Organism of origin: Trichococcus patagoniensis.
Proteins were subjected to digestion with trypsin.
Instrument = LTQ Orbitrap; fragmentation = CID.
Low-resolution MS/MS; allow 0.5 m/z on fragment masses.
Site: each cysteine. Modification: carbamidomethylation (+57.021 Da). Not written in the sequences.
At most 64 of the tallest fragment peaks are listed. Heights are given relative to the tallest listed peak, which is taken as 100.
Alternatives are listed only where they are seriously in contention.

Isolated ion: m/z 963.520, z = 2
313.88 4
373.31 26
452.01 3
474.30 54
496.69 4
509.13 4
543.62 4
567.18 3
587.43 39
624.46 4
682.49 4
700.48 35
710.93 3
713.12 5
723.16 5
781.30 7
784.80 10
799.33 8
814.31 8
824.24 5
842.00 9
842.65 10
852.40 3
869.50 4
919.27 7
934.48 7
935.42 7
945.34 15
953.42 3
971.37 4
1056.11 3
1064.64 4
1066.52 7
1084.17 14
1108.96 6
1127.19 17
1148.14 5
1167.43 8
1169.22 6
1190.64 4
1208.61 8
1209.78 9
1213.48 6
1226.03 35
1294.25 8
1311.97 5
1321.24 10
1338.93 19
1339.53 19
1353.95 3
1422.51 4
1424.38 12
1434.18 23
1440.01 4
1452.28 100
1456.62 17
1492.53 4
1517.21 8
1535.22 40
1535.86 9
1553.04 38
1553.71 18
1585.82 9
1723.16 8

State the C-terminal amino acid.
That is arginine (R).

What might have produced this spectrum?
VAGIEDQELGDVLLTPTR
How sure: 99%

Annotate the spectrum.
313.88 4 ?
373.31 26 y3
452.01 3 b5-H2O
474.30 54 y4
496.69 4 ?
509.13 4 ?
543.62 4 ?
567.18 3 b6-H2O
587.43 39 y5
624.46 4 ?
682.49 4 ?
700.48 35 y6
710.93 3 ?
713.12 5 b7
723.16 5 ?
781.30 7 y7-H2O
784.80 10 ?
799.33 8 y7
814.31 8 a8
824.24 5 b8-H2O
842.00 9 b8
842.65 10 ?
852.40 3 ?
869.50 4 y16-H2O++
919.27 7 ?
934.48 7 ?
935.42 7 ?
945.34 15 ?
953.42 3 y9-H2O
971.37 4 y9
1056.11 3 ?
1064.64 4 ?
1066.52 7 y10-H2O
1084.17 14 ?
1108.96 6 ?
1127.19 17 b11
1148.14 5 ?
1167.43 8 ?
1169.22 6 ?
1190.64 4 ?
1208.61 8 b12-H2O
1209.78 9 ?
1213.48 6 y11
1226.03 35 ?
1294.25 8 ?
1311.97 5 ?
1321.24 10 ?
1338.93 19 ?
1339.53 19 b13
1353.95 3 ?
1422.51 4 ?
1424.38 12 ?
1434.18 23 ?
1440.01 4 ?
1452.28 100 ?
1456.62 17 y13
1492.53 4 ?
1517.21 8 ?
1535.22 40 ?
1535.86 9 b15-H2O
1553.04 38 ?
1553.71 18 b15
1585.82 9 y14
1723.16 8 ?

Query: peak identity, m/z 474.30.
Peak at m/z 474.30, assigned y4: the last 4 residues (TPTR), charge 1+.

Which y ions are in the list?
y3, y4, y5, y6, y7, y9, y11, y13 and y14.